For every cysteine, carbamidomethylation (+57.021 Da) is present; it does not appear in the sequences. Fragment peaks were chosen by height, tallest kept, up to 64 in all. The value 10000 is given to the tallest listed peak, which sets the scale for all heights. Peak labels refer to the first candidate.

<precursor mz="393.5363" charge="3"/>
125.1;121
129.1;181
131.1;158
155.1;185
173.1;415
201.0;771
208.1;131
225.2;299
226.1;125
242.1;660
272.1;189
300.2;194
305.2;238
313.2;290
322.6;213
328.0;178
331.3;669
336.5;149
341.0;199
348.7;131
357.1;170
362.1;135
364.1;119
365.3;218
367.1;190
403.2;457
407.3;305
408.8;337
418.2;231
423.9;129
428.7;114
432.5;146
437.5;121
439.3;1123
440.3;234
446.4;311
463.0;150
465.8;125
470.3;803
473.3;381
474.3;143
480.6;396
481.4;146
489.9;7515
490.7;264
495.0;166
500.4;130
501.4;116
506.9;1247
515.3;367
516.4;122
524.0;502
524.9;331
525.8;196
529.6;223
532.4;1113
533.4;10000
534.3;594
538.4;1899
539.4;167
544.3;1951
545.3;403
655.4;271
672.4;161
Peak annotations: {"y10 2+ or y5": 533.4, "y9 2+": 489.9, "b2": 201.0, "y6 2+": 331.3, "b4": 403.2, "a2": 173.1, "y8 2+": 446.4, "y3": 305.2, "y4": 418.2}
Ranked matches:
1) LSSDDKDLTGK, 0.99
Mods: none | Monoisotopic mass: 1177.5826 Da | Explained intensity: 52% | Neutral mass: 1177.587 Da | Stretches of unproven order: L1-S2, K6-D7, T9-K11

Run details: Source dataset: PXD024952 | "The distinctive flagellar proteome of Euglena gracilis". The sample under study is from Euglena gracilis. Sample details: strain: Z1; medium: Hutner's medium; material: flagellar fraction. The protein sample was treated with trypsin for digestion. Data were collected with CID fragmentation on LTQ Orbitrap Velos. Fragment masses are of low resolution, good to about 0.5 m/z.